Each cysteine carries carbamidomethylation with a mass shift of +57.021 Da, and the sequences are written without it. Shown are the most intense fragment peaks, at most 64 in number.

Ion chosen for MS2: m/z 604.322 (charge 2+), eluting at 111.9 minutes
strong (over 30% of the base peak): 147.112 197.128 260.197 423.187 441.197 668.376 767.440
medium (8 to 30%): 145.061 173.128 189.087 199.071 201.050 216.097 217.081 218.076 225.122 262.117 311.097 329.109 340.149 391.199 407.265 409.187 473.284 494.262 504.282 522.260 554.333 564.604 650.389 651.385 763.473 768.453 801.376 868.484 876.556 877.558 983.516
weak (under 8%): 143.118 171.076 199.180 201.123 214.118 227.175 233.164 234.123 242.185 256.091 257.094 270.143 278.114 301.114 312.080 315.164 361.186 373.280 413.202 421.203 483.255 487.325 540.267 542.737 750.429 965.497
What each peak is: {"y1": 147.112, "y2": 260.197, "y3": 407.265, "y4": 554.333, "y5": 668.376, "y6": 767.440, "y7": 868.484, "y8": 983.516, "b2": 225.122, "b3": 340.149, "b4": 441.197, "b5": 540.267, "b7": 801.376, "y2-H2O": 242.185, "y8-H2O²⁺": 483.255, "b4-H2O": 423.187, "b5-H2O": 522.260, "a2": 197.128, "a4": 413.202, "internal-TV-CO": 173.128, "internal-DT-CO": 189.087, "internal-DT-H2O": 199.071, "internal-TV": 201.123, "internal-VN": 214.118, "internal-DT": 217.081, "internal-NF-CO": 234.123, "internal-NF": 262.117, "internal-TVN": 315.164, "internal-VNF": 361.186, "internal-NFF": 409.187}
Call: [-17.0265]-QLDTVNFFLK (confidence 0.99)
Elemental formula: C58H86N12O16 | Theoretical neutral mass: 1206.6285 Da | Explained intensity: 62% | Bonds covered: 8 of 9 | Organism: Homo sapiens

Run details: Sample origin: Homo sapiens. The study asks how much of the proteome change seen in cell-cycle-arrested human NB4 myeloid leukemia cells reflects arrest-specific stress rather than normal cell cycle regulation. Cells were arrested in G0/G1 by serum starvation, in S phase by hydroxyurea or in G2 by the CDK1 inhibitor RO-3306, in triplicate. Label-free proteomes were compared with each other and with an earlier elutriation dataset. Recorded for this sample: strain: NB4; material: cells; medium: RPMI-1640; method: label-free nanoLC-MS/MS, Q Exactive, Top10 HCD. Protease for the digest: trypsin. Fragmentation | HCD.